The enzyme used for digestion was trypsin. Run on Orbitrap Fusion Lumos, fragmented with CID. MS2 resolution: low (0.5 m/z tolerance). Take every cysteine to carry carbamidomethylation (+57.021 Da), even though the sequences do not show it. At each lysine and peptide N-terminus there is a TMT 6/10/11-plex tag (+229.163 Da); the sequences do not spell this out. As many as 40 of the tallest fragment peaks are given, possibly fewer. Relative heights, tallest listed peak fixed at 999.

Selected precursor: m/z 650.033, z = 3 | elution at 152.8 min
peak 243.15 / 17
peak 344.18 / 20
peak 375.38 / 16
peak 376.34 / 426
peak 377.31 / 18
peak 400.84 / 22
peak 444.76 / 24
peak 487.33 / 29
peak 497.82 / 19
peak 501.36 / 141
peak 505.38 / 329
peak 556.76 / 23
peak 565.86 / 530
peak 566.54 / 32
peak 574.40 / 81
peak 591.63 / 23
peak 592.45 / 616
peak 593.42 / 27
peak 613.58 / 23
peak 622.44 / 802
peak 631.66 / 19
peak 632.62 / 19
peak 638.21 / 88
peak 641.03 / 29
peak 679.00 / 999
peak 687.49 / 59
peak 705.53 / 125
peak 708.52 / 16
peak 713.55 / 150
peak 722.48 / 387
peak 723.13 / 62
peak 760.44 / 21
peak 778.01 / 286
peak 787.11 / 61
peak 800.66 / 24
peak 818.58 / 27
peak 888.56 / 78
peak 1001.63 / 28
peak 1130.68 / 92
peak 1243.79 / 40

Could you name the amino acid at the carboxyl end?
Lysine (K)

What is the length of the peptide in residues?
Residue count: 12.

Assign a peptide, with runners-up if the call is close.
LCQEQLELLSEK [confident, 99%]

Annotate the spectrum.
b9^2+ = 679.00, b8^2+ = 622.44, y3 = 592.45, b7^2+ = 565.86, y1 = 376.34, b10^2+ = 722.48, y2 = 505.38, b11-H2O^2+ = 778.01, b10-H2O^2+ = 713.55, b6^2+ = 501.36, y4 = 705.53, b7 = 1130.68, y3-H2O = 574.40, b5 = 888.56, b11^2+ = 787.11, y4-H2O = 687.49, b8 = 1243.79, y2-H2O = 487.33, b6 = 1001.63, y5 = 818.58, y3 isotope = 593.42, y5-H2O = 800.66, b4 = 760.44, y1 isotope = 377.31

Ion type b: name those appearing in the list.
b4, b5, b6, b7, b8, b9, b10 and b11.

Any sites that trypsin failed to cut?
No missed sites.